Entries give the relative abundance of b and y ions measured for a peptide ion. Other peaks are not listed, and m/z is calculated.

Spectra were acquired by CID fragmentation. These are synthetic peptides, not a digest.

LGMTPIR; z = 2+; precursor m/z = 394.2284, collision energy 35
171.113 [0.069] b2+
175.119 [0.013] y1+
243.655 [0.001] y4++
288.203 [0.003] y2+
302.153 [0.040] b3+
309.176 [0.113] y5++
337.686 [0.001] y6++
385.256 [1.000] y3+
403.201 [0.057] b4+
486.303 [0.238] y4+
500.254 [0.003] b5+
613.338 [0.009] b6+
617.344 [0.187] y5+
674.365 [0.154] y6+

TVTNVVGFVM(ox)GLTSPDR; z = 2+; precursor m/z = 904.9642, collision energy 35
290.146 [0.001] y2+
302.171 [0.008] b3+
387.199 [0.237] y3+
416.214 [0.035] b4+
474.231 [0.453] y4+
496.247 [0.030] y9++
515.282 [0.180] b5+
575.278 [0.400] y5+
598.292 [0.032] y11++
614.351 [0.140] b6+
671.372 [0.072] b7+
688.362 [0.090] y6+
697.361 [0.042] y13++
745.384 [0.327] y7+
754.382 [0.086] y14++
804.906 [0.148] y15++
818.441 [0.161] b8+
854.440 [0.075] y16++
892.419 [0.307] y8+
917.509 [0.062] b9+
991.488 [0.396] y9+
1064.544 [0.163] b10+
1121.566 [0.113] b11+
1138.556 [0.255] y10+
1195.578 [1.000] y11+
1234.650 [0.222] b12+
1294.646 [0.621] y12+
1335.698 [0.245] b13+
1393.714 [0.077] y13+
1422.730 [0.137] b14+
1507.757 [0.012] y14+
1519.782 [0.019] b15+
1608.805 [0.007] y15+
1634.809 [0.058] b16+

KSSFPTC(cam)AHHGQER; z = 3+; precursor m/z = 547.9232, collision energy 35
175.119 [0.026] y1+
216.134 [0.016] b2+
245.124 [0.007] y4++
274.147 [0.004] b5++
303.166 [0.007] b3+
304.162 [0.017] y2+
313.654 [0.065] y5++
324.671 [0.005] b6++
382.183 [0.050] y6++
417.702 [0.038] y7++
432.220 [0.031] y3+
440.205 [0.020] b8++
450.235 [0.020] b4+
489.242 [0.178] y4+
508.735 [0.098] b9++
577.264 [0.053] b10++
596.767 [0.321] y10++
605.775 [0.016] b11++
626.300 [0.196] y5+
648.335 [0.010] b6+
670.302 [0.080] y11++
713.818 [0.306] y12++
734.325 [0.072] b13++
757.334 [1.000] y13++
763.359 [0.056] y6+
808.366 [0.007] b7+
834.397 [0.042] y7+
879.403 [0.020] b8+
994.427 [0.008] y8+
1016.462 [0.023] b9+
1095.475 [0.003] y9+
1192.528 [0.003] y10+
1210.542 [0.002] b11+
1339.596 [0.002] y11+